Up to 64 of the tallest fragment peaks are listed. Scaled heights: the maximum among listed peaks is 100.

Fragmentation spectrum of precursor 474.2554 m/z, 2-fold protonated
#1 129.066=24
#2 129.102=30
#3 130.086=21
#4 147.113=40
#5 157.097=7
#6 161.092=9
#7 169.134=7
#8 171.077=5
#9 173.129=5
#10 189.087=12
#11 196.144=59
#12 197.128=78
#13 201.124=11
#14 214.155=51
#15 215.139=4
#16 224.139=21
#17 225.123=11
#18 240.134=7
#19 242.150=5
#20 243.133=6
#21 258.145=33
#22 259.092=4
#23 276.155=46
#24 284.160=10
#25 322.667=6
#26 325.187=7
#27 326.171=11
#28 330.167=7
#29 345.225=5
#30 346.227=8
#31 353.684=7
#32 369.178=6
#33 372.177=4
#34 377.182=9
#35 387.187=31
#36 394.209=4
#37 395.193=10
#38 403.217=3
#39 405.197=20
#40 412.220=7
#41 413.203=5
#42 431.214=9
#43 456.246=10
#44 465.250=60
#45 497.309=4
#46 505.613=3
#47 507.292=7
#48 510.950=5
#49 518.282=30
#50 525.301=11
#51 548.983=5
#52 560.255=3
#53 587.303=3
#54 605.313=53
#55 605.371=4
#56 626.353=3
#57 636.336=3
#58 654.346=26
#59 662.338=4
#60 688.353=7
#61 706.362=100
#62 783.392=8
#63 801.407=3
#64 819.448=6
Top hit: QITSLEEK
Assignment confidence: 99%
Formula: C40H70N10O16; Calculated mass: 946.4971 Da; Precursor error: -0.9 ppm; Share of listed intensity explained: 79%; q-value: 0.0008; Order taken from the database: none
Fragment annotation:
* 129.10 = y_1-H2O
* 130.09 = y_1-NH3
* 147.11 = y_1
* 161.09 = TS-CO internal
* 171.08 = TS-H2O internal
* 173.13 = SL-CO internal
* 189.09 = TS internal
* 197.13 = IT-H2O internal
* 201.12 = SL internal
* 214.16 = a_2
* 215.14 = IT internal
* 224.14 = b_2-H2O
* 225.12 = b_2-NH3
* 242.15 = b_2
* 243.13 = LE internal
* 258.15 = y_2-H2O
* 259.09 = EE internal
* 276.16 = y_2
* 325.19 = b_3-H2O
* 326.17 = b_3-NH3
* 330.17 = SLE internal
* 353.68 = y_6^2
* 372.18 = LEE internal
* 387.19 = y_3-H2O
* 405.20 = y_3
* 412.22 = b_4-H2O
* 413.20 = b_4-NH3
* 431.21 = TSLE internal
* 465.25 = precursor-H2O^2
* 518.28 = y_4
* 525.30 = b_5-H2O
* 587.30 = y_5-H2O
* 605.31 = y_5
* 654.35 = b_6-H2O
* 688.35 = y_6-H2O
* 706.36 = y_6
* 783.39 = b_7-H2O
* 819.45 = y_7

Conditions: Sample from Trichoplusia ni. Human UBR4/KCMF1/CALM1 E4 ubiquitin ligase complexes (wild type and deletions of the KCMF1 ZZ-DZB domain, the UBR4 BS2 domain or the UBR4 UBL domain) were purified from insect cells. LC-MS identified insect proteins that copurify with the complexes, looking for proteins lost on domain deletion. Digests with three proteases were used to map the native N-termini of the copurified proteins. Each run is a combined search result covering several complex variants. Sample details: strain: High Five cells; material: purified recombinant human UBR4/KCMF1/CALM1 complex with copurified insect proteins; extract: HisTrap affinity and size-exclusion purification. The protease used was trypsin. Acquisition: HCD on Orbitrap Exploris 480.